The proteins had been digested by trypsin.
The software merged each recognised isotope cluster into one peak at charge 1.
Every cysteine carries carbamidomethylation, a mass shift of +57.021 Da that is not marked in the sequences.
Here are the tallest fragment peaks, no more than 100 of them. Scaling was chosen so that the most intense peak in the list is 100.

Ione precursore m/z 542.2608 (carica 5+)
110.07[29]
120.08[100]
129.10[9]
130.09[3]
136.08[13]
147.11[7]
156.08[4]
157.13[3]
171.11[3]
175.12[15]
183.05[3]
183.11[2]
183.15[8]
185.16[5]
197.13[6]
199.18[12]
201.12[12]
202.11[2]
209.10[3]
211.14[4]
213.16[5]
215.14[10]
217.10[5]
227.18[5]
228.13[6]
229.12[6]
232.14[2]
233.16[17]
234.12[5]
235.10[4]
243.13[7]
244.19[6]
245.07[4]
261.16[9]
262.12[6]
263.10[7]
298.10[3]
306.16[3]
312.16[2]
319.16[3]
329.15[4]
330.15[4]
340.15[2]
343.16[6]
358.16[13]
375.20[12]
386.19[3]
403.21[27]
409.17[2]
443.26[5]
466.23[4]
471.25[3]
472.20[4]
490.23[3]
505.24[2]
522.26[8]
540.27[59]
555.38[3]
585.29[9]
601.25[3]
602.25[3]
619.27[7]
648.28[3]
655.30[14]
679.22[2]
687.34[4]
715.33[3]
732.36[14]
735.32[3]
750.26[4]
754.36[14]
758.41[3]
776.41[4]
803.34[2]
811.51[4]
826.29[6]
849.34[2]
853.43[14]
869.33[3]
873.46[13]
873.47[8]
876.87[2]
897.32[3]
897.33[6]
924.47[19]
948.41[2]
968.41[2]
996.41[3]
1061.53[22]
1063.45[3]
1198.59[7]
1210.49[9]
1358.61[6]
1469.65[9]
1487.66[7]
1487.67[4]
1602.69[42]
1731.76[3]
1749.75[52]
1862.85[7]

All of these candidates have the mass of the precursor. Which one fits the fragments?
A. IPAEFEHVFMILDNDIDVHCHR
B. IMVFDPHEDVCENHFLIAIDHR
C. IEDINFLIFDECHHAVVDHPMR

C = IEDINFLIFDECHHAVVDHPMR.

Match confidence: 0.99
Annotation: 110.07 -> imm. H; 120.08 -> imm. F; 171.11 -> internal-AV; 175.12 -> y(1); 199.18 -> internal-LI-CO; 201.12 -> internal-DI-CO; 202.11 -> y(3)²⁺; 209.10 -> internal-HA; 215.14 -> a(2); 227.18 -> internal-LI; 228.13 -> internal-IN; 229.12 -> internal-DI; 233.16 -> internal-FL-CO; 234.12 -> internal-NF-CO; 243.13 -> b(2); 245.07 -> internal-ED; 261.16 -> internal-FL; 262.12 -> internal-NF; 263.10 -> internal-FD; 298.10 -> internal-CH; 306.16 -> y(2); 340.15 -> b(3)-H2O; 343.16 -> internal-DIN; 358.16 -> b(3); 375.20 -> internal-INF; 386.19 -> y(3)-NH3; 403.21 -> y(3); 471.25 -> b(4); 490.23 -> internal-DINF; 522.26 -> y(9)-H2O²⁺; 540.27 -> y(4); 585.29 -> b(5); 655.30 -> y(5); 715.33 -> b(6)-NH3; 732.36 -> b(6); 735.32 -> y(12)-H2O²⁺; 754.36 -> y(6); 853.43 -> y(7); 924.47 -> y(8); 1061.53 -> y(9); 1198.59 -> y(10); 1358.61 -> y(11); 1469.65 -> y(12)-H2O; 1487.66 -> y(12); 1602.69 -> y(13); 1731.76 -> y(14)-H2O; 1749.75 -> y(14); 1862.85 -> y(15)